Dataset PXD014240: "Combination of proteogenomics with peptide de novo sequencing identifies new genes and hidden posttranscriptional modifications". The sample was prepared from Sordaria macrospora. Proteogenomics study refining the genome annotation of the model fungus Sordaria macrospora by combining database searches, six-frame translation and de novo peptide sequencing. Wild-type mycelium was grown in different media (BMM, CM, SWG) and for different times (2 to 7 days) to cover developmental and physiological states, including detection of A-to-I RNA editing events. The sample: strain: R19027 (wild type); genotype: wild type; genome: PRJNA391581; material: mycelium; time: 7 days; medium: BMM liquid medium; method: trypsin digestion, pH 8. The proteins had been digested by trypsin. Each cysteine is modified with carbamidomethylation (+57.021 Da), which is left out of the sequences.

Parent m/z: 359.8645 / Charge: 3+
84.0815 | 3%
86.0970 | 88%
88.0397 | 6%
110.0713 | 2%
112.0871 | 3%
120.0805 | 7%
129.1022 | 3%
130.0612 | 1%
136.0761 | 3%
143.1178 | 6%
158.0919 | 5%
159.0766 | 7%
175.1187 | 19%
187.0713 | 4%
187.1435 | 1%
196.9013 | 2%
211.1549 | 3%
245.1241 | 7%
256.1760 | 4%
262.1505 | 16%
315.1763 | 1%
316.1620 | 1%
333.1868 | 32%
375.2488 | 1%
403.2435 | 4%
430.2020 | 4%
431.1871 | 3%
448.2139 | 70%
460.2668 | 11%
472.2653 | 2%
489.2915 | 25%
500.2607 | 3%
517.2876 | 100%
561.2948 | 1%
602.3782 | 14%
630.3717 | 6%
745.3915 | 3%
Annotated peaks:
333.19 y(2) +WK
448.21 y(3) +D
256.18 b(2) +VR
403.24 b(3) +F
460.27 b(4) +G
630.37 b(6) +VA
745.39 b(7) +D
129.10 y(1)-H2O
316.16 y(2)-NH3
430.20 y(3)-H2O
431.19 y(3)-NH3
120.08 b(2)-NH3^2
375.25 a(3)
602.38 a(6)
84.08 immonium K-NH3
88.04 immonium D
112.09 immonium R-NH3
Peptide matches: {"VRFGVADWK": "90%"}
Theoretical neutral mass: 1076.5767 Da | Error: -4.7 ppm | Explained intensity: 37% | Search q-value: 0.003 | Neutral mass: 1076.572 Da | Cleavage: one end was not made by the enzyme